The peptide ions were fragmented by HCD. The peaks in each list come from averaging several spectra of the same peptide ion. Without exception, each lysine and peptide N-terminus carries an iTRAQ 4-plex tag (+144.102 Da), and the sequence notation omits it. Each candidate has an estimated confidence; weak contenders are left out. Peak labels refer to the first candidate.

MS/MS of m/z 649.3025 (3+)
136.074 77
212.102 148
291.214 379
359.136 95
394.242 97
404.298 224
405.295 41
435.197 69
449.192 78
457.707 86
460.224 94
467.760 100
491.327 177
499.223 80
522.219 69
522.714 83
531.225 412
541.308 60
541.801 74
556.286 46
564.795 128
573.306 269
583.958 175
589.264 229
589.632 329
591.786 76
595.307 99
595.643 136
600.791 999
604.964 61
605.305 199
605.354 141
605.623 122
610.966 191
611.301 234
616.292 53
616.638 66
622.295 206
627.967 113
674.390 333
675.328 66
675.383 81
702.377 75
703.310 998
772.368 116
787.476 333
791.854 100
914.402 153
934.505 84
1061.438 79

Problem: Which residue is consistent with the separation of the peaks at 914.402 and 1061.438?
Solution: Here the gap is 147.036, a match for methionine (M) with oxidation with its residue mass of 147.035.

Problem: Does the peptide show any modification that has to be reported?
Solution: Yes, the following: oxidation on M8 and phosphorylation on S10.

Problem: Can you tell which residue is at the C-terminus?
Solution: Lysine, written K.

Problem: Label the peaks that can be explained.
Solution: 291.21 is y1 +K, 404.30 is y2 +L, 491.33 is y3 +S, 772.37 is y5 +S[Phospho]N, 622.30 is y9^2, 460.22 is b3 +SNN, 589.26 is b4 +E, 703.31 is b5 +N, 914.40 is b7 +PN, 1061.44 is b8 +M[Oxidation], 674.39 is y5-H3PO4, 787.48 is y6-H3PO4, 394.24 is y6-H3PO4^2, 934.51 is y7-H3PO4, 467.76 is y7-H3PO4^2, 573.31 is y9-H3PO4^2, 791.85 is y12-H2O^2, 616.64 is parent-H3PO4^3, 627.97 is parent-CH4SO^3, 212.10 is int NP, 359.14 is int PNM[Oxidation], 405.30 is y2 M+1, 675.38 is y5-H3PO4 M+1

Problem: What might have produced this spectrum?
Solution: SNNENPNM[Oxidation]LS[Phospho]NSLK
Reliability: 0.95
Close rivals: nothing close

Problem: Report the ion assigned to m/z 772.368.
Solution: Peak m/z 772.368 -> y5: the last 5 residues (SNSLK), charge 1+.

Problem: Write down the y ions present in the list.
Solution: y1, y2, y3, y5 and y9.

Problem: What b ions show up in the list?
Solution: b3, b4, b5, b7 and b8.